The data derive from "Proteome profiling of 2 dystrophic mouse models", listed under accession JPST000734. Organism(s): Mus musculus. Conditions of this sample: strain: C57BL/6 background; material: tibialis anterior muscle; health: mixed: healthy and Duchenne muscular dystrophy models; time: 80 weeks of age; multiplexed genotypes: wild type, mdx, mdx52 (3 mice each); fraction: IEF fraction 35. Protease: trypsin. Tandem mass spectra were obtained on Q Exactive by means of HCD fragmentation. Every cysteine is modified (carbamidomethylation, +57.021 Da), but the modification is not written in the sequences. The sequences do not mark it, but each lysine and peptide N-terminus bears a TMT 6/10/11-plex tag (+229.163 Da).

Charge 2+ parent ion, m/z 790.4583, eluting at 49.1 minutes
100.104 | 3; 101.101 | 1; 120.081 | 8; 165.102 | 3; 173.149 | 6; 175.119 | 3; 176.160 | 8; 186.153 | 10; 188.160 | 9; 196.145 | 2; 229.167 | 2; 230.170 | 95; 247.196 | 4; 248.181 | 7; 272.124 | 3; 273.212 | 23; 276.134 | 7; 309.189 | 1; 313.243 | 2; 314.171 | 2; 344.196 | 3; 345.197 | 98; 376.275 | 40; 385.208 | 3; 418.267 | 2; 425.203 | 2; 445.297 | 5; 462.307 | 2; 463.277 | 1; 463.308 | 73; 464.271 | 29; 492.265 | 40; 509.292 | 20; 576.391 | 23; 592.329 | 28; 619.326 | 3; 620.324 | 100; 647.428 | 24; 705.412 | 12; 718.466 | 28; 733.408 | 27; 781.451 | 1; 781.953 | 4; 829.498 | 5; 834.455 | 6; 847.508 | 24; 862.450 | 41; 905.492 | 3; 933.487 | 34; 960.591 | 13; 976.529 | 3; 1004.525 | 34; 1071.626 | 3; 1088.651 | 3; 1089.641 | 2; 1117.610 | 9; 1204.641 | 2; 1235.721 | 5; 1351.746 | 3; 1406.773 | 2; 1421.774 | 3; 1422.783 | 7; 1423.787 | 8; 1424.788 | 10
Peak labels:
y1 +K: 376.275
y2 +S: 463.308
y3 +I: 576.391
y4 +A: 647.428
y5 +A: 718.466
y6 +E: 847.508
y7 +I: 960.591
y8 +Q: 1088.651
y9 +F: 1235.721
b1 +D: 345.197
b2 +F: 492.265
b3 +Q: 620.324
b4 +I: 733.408
b5 +E: 862.450
b6 +A: 933.487
b7 +A: 1004.525
b8 +I: 1117.610
b9 +S: 1204.641
y2-H2O: 445.297
y6-H2O: 829.498
y8-NH3: 1071.626
a2: 464.271
a3: 592.329
a4: 705.412
a5: 834.455
a6: 905.492
a7: 976.529
precursor-H2O++: 781.451
EAA internal: 272.124
FQ internal: 276.134
IEA internal: 314.171
IEAA internal: 385.208
imm(F): 120.081
whole tag: 230.170
Candidates, best first:
1. DFQIEAAISK (0.99)
Modified residues: only the fixed ones; Elemental formula: C66[13C]8H120N14[15N]2O21; Calculated monoisotopic mass: 1578.9023 Da; Share of listed intensity explained: 84%; Source protein: Very long-chain specific acyl-CoA dehydrogenase, mitochondrial (Acadvl, P50544); Residues: 411-420; Organism: Mus musculus; Measured neutral mass: 1578.902 Da; Stretches of unproven order: none